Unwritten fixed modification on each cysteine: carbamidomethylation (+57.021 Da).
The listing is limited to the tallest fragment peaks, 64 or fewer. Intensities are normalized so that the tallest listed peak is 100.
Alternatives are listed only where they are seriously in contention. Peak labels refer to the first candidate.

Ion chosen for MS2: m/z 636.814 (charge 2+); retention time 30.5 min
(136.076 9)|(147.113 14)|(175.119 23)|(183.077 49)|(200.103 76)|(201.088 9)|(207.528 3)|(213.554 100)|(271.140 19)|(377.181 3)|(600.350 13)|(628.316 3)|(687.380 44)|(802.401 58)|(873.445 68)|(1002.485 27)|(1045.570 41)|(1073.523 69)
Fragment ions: 175.119 [y1+], 183.077 [b2-NH3+], 200.103 [b2+], 201.088 [internal AE], 271.140 [b3+], 600.350 [y6+], 687.380 [y7+], 802.401 [y8+], 873.445 [y9+], 1002.485 [y10+], 1073.523 [y11+]
Best hit: AQAEADSAGP(ox)LAR 0.70

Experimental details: The protein sample was treated with trypsin for digestion. Instrument | Q Exactive.